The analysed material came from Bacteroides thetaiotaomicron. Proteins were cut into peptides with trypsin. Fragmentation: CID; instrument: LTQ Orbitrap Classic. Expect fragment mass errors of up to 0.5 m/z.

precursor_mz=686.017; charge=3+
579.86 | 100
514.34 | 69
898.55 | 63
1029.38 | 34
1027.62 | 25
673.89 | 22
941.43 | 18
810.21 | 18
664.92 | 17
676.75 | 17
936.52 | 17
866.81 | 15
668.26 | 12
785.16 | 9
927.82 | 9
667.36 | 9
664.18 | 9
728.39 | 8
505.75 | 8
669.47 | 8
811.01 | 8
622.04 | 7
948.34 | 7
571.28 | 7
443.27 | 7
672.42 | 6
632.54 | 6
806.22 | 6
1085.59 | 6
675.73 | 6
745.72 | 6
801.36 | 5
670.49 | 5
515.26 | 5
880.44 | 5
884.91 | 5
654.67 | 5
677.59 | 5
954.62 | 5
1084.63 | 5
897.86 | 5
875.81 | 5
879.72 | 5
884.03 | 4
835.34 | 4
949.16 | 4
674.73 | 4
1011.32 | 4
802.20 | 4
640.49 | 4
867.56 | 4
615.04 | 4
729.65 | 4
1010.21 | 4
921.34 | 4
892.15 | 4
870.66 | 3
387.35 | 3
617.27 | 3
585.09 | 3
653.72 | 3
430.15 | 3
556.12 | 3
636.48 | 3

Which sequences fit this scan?
1. AIIDSDLGIMPENNGEVIR (prob. 99%)

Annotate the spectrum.
y10^2 579.86 | y9^2 514.34 | b9 898.55 | b10 1029.38 | y9 1027.62 | b18^2 941.43 | y12^2 664.92 | y17^2 936.52 | b8 785.16 | b7 728.39 | y7 801.36 | y3 387.35 | y11^2 636.48

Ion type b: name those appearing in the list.
b7, b8, b9, b10 and b18.

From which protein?
Ribosome-recycling factor (frr, Q8A5J0), residues 83 to 101.

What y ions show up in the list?
y3, y7, y9, y10, y11, y12 and y17.

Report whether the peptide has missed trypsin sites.
Zero missed sites.